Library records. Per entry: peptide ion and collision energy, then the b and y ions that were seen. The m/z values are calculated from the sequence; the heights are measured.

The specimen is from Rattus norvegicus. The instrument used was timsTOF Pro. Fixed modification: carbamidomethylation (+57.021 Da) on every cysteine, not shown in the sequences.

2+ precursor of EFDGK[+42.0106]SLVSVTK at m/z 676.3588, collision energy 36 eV
248.160, 376 y2
347.229, 236 y3
434.261, 629 y4
449.167, 177 b4
533.329, 503 y5
619.272, 312 b5
646.413, 301 y6
706.304, 87 b6
733.445, 1000 y7
819.388, 110 b7
903.551, 141 y8
918.457, 96 b8
960.572, 157 y9
1075.599, 438 y10
1205.605, 62 b11

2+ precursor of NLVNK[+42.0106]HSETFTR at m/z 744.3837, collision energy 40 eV
228.134, 376 b2
276.167, 475 y2
327.203, 544 b3
423.235, 213 y3
441.246, 352 b4
524.283, 436 y4
611.351, 366 b5
653.325, 391 y5
740.357, 1000 y6
748.410, 644 b6
835.442, 203 b7
877.416, 574 y7
964.485, 352 b8
1047.522, 208 y8
1065.532, 124 b9
1161.565, 485 y9
1260.633, 292 y10

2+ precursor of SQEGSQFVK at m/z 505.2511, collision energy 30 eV
246.181, 343 y2
393.250, 574 y3
402.162, 337 b4
521.308, 391 y4
608.340, 373 y5
617.253, 243 b6
665.362, 1000 y6
794.404, 615 y7
863.389, 130 b8
922.463, 142 y8

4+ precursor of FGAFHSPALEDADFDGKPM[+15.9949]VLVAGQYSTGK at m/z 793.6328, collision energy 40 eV
204.134, 425 y2
305.182, 378 y3
392.214, 244 y4
408.195, 508 b8^2
455.735, 161 y9^2
512.277, 673 y10^2
529.259, 446 b10^2
555.277, 337 y5
635.329, 404 y12^2
647.294, 124 b6
683.336, 528 y6
740.357, 1000 y7
744.346, 570 b7
810.852, 249 b15^2
811.394, 611 y8
910.463, 264 y9
1023.547, 207 y10
1025.454, 502 b19^2
1074.988, 580 b20^2
1122.528, 394 y21^2
1122.615, 130 y11
1131.530, 254 b21^2
1179.070, 332 y22^2
1181.065, 342 b22^2
1216.583, 383 b23^2
1309.123, 378 b25^2

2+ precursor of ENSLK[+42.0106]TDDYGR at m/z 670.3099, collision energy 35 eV
232.140, 146 y2
331.125, 294 b3
395.204, 226 y3
444.209, 111 b4
510.231, 218 y4
614.314, 169 b5
625.258, 368 y5
715.362, 101 b6
726.305, 1000 y6
830.389, 78 b7
896.411, 679 y7
945.416, 123 b8
1009.495, 259 y8
1096.527, 202 y9
1108.479, 117 b9
1210.570, 41 y10

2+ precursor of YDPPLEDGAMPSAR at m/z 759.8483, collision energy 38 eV
430.241, 810 y4
473.203, 619 b4
561.281, 1000 y5
586.287, 514 b5
632.318, 276 y6
689.340, 914 y7
715.330, 314 b6
804.367, 419 y8
887.378, 190 b8
933.409, 448 y9
958.415, 400 b9
1046.494, 705 y10
1089.456, 133 b10
1143.546, 229 y11
1240.599, 467 y12

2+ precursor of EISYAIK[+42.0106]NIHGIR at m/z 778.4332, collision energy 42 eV
330.166, 1000 b3
345.224, 887 y3
482.283, 907 y4
493.229, 608 b4
564.266, 887 b5
595.367, 680 y5
677.350, 577 b6
709.410, 546 y6
847.456, 680 b7
879.516, 567 y7
961.499, 526 b8
992.600, 773 y8
1063.637, 629 y9
1074.583, 247 b9
1211.642, 93 b10
1226.700, 526 y10
1313.732, 247 y11

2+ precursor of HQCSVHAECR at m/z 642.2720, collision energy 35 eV
266.125, 642 b2
335.150, 517 y2
426.155, 428 b3
464.192, 214 y3
513.187, 321 b4
535.229, 387 y4
612.256, 284 b5
672.288, 277 y5
749.315, 85 b6
771.357, 354 y6
820.352, 266 b7
858.389, 295 y7
949.394, 229 b8
1018.419, 1000 y8
1109.425, 203 b9
1146.478, 421 y9

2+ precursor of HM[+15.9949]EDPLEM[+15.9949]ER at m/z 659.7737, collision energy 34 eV
529.171, 94 b4
790.376, 1000 y6
868.351, 531 b7
1034.446, 615 y8
1181.481, 812 y9

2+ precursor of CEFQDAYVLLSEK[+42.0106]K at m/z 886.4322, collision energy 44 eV
290.081, 821 b2
317.218, 258 y2
437.149, 529 b3
446.261, 425 y3
533.293, 1000 y4
565.208, 346 b4
646.377, 483 y5
680.234, 471 b5
751.272, 96 b6
759.461, 438 y6
858.529, 967 y7
914.335, 292 b7
1013.403, 288 b8
1021.593, 325 y8
1092.630, 208 y9
1126.487, 383 b9
1207.657, 254 y10
1239.571, 329 b10
1326.604, 196 b11
1335.715, 250 y11
1482.784, 175 y12

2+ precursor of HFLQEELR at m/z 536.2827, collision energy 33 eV
285.135, 431 b2
288.203, 512 y2
526.277, 362 b4
546.288, 57 y4
655.320, 218 b5
674.347, 345 y5
784.362, 391 b6
787.431, 1000 y6
934.499, 425 y7

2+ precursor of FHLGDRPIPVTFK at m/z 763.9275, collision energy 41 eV
285.135, 579 b2
294.181, 1000 y2
395.229, 624 y3
570.267, 173 b5
591.350, 368 y5
726.368, 414 b6
936.505, 105 b8
1129.636, 421 y10
1132.626, 135 b10
1233.674, 241 b11
1242.720, 256 y11
1380.742, 684 b12